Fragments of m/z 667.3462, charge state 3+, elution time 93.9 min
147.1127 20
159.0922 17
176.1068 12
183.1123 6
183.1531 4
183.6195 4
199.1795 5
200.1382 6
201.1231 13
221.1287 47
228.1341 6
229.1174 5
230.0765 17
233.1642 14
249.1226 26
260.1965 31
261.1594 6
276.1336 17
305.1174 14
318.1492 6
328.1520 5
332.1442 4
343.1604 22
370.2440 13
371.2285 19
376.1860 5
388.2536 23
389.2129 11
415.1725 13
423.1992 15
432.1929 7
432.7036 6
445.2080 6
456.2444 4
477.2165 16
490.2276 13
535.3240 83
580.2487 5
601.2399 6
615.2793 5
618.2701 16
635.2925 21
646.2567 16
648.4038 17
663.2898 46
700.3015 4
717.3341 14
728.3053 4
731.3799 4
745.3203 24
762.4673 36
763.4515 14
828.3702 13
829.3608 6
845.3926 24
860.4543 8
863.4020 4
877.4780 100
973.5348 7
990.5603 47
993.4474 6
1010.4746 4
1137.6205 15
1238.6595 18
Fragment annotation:
y1: 147.11
y2: 260.20
y3: 388.25
y4: 535.32
y5: 648.40
y7: 877.48
y8: 990.56
y9: 1137.62
y10: 1238.66
b2: 249.12
b4: 477.22
b5: 663.29
b7: 863.40
b8: 1010.47
y3-18: 370.24
y3-17: 371.23
y7-17: 860.45
y8-17: 973.53
b5-17: 646.26
b6-17: 745.32
b7-18: 845.39
b8-17: 993.45
a2: 221.13
a5: 635.29
int(VT-18): 183.11
int(NL-28): 200.14
int(VT): 201.12
int(NL): 228.13
int(LD): 229.12
int(DN): 230.08
int(FL-28): 233.16
int(FL): 261.16
int(FQ): 276.13
int(LDN): 343.16
int(FLD): 376.19
int(NNW): 415.17
int(LDNL): 456.24
int(FLDN): 490.23
imm. W: 159.09
Best hit: FTNNWVTFLDNLFQLK
Certainty: secure
Formula: C96H138N22O25 | Theoretical neutral mass: 1999.0203 Da | Explained intensity: 78% | Protein: Uncharacterized protein (PSYICH_LOCUS4384, A0A9P0CR35) | Residues whose order the peaks leave open: F1-T2, D10-N11

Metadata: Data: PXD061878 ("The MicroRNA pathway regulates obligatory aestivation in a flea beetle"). Sample from Psylliodes chrysocephalus. Recorded for this sample: material: whole body, adult females (pool of 4). Digestion of the proteins employed trypsin. The peptide ions were fragmented by HCD; the mass spectrometer was Q Exactive.